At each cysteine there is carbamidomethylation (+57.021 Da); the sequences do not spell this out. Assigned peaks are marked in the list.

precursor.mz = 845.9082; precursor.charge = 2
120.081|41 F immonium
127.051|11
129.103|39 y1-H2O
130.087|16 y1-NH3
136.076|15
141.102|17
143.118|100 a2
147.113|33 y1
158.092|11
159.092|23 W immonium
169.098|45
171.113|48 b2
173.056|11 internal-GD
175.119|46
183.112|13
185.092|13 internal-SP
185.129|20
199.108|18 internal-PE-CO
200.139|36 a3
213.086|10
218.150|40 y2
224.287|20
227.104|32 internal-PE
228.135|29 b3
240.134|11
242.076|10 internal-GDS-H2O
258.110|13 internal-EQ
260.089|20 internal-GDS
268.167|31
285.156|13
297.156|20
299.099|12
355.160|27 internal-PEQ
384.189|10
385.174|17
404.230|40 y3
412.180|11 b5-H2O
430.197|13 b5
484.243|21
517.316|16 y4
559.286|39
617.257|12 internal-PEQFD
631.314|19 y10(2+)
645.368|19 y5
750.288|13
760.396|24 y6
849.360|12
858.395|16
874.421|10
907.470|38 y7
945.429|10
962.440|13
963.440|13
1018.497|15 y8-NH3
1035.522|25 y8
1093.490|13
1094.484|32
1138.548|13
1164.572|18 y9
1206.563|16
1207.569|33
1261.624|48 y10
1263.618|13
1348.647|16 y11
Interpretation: GLGDSPEQFDQLWAK
Estimated confidence: high
Modified residues: none
Monoisotopic mass: 1689.7999 Da
Matched intensity: 59%
Bonds covered: 13 of 14
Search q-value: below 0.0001
Measured neutral mass: 1689.802 Da
Order not shown by the fragments: G1-L2

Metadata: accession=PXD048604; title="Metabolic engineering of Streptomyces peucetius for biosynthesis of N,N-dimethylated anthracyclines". The material is from Streptomyces peucetius subsp. caesius. Enzymatic digestion was performed using trypsin. The spectra come from Q Exactive HF, and fragmentation was by HCD.